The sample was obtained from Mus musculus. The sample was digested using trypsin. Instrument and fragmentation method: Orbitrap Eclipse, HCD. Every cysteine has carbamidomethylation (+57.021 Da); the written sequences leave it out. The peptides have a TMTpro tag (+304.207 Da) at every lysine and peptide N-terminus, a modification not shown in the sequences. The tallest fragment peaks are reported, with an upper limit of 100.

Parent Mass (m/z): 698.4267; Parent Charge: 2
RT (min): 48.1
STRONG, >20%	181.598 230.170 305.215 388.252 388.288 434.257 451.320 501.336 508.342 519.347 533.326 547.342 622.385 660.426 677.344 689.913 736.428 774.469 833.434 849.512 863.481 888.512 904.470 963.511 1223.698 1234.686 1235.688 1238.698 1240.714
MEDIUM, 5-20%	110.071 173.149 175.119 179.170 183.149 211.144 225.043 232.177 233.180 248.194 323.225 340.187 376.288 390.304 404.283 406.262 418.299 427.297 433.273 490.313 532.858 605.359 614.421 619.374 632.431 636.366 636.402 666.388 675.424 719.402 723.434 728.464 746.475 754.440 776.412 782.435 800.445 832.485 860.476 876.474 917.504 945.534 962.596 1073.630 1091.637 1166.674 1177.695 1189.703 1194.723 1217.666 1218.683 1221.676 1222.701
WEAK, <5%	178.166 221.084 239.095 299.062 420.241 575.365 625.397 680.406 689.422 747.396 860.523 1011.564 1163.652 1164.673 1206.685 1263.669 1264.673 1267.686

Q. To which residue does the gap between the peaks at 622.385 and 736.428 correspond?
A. Difference 114.043, in line with asparagine (N) (residue mass 114.043).

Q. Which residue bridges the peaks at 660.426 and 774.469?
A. Gap: 114.043 | Match: asparagine (N) | Residue mass: 114.043

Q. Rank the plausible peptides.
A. T[Formyl]ILNNGK
Confidence: fairly confident
Runners-up: none

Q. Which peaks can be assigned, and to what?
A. [(305.215, "intact tag"), (406.262, "a1"), (434.257, "b1"), (451.320, "y1"), (508.342, "y2"), (519.347, "a2"), (547.342, "b2"), (605.359, "y3-NH3"), (622.385, "y3"), (632.431, "a3"), (660.426, "b3"), (689.422, "p-H2O++"), (689.913, "p-NH3++"), (719.402, "y4-NH3"), (736.428, "y4"), (746.475, "a4"), (774.469, "b4"), (832.485, "y5-NH3"), (849.512, "y5"), (860.523, "a5"), (888.512, "b5"), (945.534, "b6"), (962.596, "y6")]

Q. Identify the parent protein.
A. Carbonic anhydrase 3 (Ca3, P16015), residues 58 to 64.

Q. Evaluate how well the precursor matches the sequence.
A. The calculated value is m/z 698.4262, and the resulting error is +0.7 ppm.